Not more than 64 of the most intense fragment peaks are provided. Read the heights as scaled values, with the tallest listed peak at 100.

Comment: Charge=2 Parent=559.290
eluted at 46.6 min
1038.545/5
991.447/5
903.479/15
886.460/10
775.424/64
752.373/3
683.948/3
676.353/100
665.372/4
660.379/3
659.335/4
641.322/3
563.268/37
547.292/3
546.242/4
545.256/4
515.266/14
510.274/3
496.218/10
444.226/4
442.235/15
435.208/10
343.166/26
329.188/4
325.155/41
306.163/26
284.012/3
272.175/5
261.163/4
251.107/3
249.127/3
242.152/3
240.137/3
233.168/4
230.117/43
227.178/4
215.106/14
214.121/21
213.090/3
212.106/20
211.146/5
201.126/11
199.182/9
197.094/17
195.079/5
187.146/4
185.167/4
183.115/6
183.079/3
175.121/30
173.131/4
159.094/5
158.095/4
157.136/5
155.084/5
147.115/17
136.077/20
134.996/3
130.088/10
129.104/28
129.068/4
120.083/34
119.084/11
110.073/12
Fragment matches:
175.121  y1 +R
306.163  y2 +M
435.208  y3 +E
563.268  y4 +Q
676.353  y5 +L
775.424  y6 +V
903.479  y7 +Q
215.106  b2 +[Acetyl]-AT
343.166  b3 +Q
442.235  b4 +V
158.095  y1-NH3
545.256  y4-H2O
546.242  y4-NH3
886.460  y7-NH3
197.094  b2-H2O
325.155  b3-H2O
665.372  b6-H2O
212.106  internal TQ-H2O
230.117  internal TQ
242.152  internal LQ
329.188  internal TQV
Hits:
* [Acetyl]-ATQVLQEMR, near certain, 99%
Mods: acetylation on the N-terminus; Molecular formula: C46H80N14O16S; Calculated monoisotopic mass: 1116.5597 Da; Cleavages seen: 7 of 8; Source protein: Pleckstrin homology domain-containing family O member 2 (PLEKHO2, Q8TD55); Protein positions: 454-462; Order not shown by the fragments: A1-T2

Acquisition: The biological material was derived from Homo sapiens. Which fragmentation method? HCD.